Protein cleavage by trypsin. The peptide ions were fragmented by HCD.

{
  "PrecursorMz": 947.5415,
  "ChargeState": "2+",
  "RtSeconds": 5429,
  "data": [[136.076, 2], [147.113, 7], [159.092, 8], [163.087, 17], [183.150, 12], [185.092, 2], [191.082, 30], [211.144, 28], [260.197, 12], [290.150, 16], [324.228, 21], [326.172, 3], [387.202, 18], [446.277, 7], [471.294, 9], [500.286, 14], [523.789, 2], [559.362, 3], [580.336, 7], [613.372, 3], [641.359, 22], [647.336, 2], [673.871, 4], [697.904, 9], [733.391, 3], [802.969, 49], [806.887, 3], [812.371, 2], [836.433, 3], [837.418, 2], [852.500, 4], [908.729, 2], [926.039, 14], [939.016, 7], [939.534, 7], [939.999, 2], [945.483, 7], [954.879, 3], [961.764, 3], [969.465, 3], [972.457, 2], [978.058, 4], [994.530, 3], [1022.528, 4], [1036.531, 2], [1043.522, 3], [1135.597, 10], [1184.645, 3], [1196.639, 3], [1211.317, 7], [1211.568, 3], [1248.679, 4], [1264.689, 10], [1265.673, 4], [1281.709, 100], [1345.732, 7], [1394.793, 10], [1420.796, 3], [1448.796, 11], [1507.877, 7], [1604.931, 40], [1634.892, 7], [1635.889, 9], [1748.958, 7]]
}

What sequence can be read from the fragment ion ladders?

The 2+ precursor at m/z 947.5415 corresponds to a neutral mass of 1893.068 Da.

y-ion series, C-terminus onward, starting at 19.018 (water plus a proton):
y1 147.113: +128.095 = K
y2 260.197: +113.084 = L/I
y3 446.277: +186.080 = W
y4 559.362: +113.085 = L/I
y? 1184.645: +625.283 = residues not identified by this step
y? 1281.709: +97.064 = P
y? 1394.793: +113.084 = L/I
y? 1507.877: +113.084 = L/I
y? 1604.931: +97.054 = P
The whole peptide (MH+) lies 289.14 above the last y ion, matching residues not identified by this step

b ladder, starting at 1.007 for a proton, read from the N-terminus:
b1 191.082: +190.075 = F with the terminal +43.01
b2 290.150: +99.068 = V
b3 387.202: +97.052 = P
b4 500.286: +113.084 = L/I
b5 613.372: +113.086 = L/I
b? 1448.796: +835.424 = residues not identified by this step
b? 1634.892: +186.096 = W
MH+ - H2O - last b ion: 241.17 = perhaps K + L/I (order unknown)

What the steps support is [Carbamyl]-FVPLLP[625.283 Da]LWLK; they leave the rest open. L stands for leucine or isoleucine, which have the same mass.

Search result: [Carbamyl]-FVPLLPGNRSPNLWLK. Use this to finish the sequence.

GNRSPN weighs 625.293, for the gap of 625.283.
Its calculated mass is 1893.062 Da, and the precursor gives 1893.068.

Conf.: high, 99%
Peaks accounted for: 1281.709 y11; 802.969 y14 2+; 1604.931 y14; 191.082 b1; 211.144 int PL; 641.359 y11 2+; 324.228 int PLL; 387.202 b3; 163.087 a1; 290.150 b2; 500.286 b4; 183.150 int PL-CO; 260.197 y2; 1448.796 b13; 1394.793 y12; 1264.689 y11-NH3; 1635.889 b14 isotope; 697.904 y12 2+; 159.092 immonium W; 147.113 y1; 1634.892 b14; 1507.877 y13; 446.277 y3; 852.500 y15 2+; 613.372 b5; 1184.645 y10; 559.362 y4; 185.092 int SP